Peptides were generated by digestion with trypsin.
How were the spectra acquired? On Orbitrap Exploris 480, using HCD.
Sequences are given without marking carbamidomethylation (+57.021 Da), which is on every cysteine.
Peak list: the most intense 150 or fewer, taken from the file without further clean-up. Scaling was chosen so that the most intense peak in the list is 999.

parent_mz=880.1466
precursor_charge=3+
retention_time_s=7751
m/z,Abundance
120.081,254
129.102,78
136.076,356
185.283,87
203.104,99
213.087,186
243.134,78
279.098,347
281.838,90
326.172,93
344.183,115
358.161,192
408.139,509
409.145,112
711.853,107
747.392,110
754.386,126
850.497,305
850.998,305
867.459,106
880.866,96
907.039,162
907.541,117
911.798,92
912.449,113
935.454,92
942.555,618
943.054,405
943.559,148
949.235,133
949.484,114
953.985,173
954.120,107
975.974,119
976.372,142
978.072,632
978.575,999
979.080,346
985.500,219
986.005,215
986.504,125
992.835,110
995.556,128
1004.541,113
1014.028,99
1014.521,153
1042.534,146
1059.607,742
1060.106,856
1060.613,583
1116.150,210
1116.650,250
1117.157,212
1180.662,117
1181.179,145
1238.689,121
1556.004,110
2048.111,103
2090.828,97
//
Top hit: YDELYAALTALLAAGSQLDTVRRK [probable, 90%]
Formula: C117H192N32O37 | Precursor mass error: +2.0 ppm | Intensity explained: 66% | Backbone bonds with an ion: 7 of 23 | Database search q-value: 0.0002 | Neutral mass: 2637.418 Da | Residues the ladder does not order: Y1-D2, T9-K24
Assignments: y19²⁺ M+1 = 978.58, y20²⁺ M+1 = 1060.11, y20²⁺ = 1059.61, y19²⁺ = 978.07, y18²⁺ = 942.56, y20²⁺ M+2 = 1060.61, b3 = 408.14, y18²⁺ M+1 = 943.05, immonium Y = 136.08, b2 = 279.10, y19²⁺ M+2 = 979.08, y16²⁺ = 850.50, y16²⁺ M+1 = 851.00, y21²⁺ M+1 = 1116.65, y21²⁺ M+2 = 1117.16, y21²⁺ = 1116.15, int. DEL = 358.16, y17²⁺ = 907.04, y18²⁺ M+2 = 943.56, y22²⁺ = 1180.66, y17²⁺ M+1 = 907.54, b3 M+1 = 409.15, int. EL = 243.13, y1-H2O = 129.10